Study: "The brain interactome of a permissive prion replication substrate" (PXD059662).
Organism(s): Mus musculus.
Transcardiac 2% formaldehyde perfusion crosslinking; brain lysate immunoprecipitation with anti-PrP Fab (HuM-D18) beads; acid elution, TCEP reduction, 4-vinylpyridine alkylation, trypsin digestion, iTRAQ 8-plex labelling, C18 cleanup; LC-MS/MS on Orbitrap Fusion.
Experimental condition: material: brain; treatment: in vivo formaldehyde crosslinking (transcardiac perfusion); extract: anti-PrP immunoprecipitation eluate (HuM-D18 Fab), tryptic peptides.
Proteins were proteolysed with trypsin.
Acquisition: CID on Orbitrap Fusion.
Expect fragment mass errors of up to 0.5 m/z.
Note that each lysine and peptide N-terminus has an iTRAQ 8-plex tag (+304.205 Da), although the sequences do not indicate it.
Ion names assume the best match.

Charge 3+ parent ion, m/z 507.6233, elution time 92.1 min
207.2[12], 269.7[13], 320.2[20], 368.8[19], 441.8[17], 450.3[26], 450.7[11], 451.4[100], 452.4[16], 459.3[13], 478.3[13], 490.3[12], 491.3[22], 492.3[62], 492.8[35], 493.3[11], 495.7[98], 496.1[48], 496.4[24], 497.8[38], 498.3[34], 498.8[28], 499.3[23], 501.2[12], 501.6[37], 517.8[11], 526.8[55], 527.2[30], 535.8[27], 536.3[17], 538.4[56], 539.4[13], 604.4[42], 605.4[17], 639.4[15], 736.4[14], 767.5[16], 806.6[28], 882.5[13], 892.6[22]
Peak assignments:
- y1 +K, 451.4
- y2 +S, 538.4
- y2++, 269.7
- y3 +T, 639.4
- y3++, 320.2
- y5++ +YD, 459.3
- b1 +W, 491.3
- b2 +I, 604.4
- b3 +Y, 767.5
- b4 +D, 882.5
- b4++, 441.8
- b5++ +T, 492.3
- b6++ +S, 535.8
- b6-H2O++, 526.8
- precursor-H2O+++, 501.6
- y1 isotope, 452.4
- y2 isotope, 539.4
- b2 isotope, 605.4
Interpretation: WIYDTSK
Assignment confidence: 0.99
Lower-ranked matches: nothing close
Modified residues: only the fixed ones | Calculated mass: 1519.8496 Da | Share of listed intensity explained: 49% | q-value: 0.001 | Observed mass: 1519.848 Da | Residues the ladder does not order: none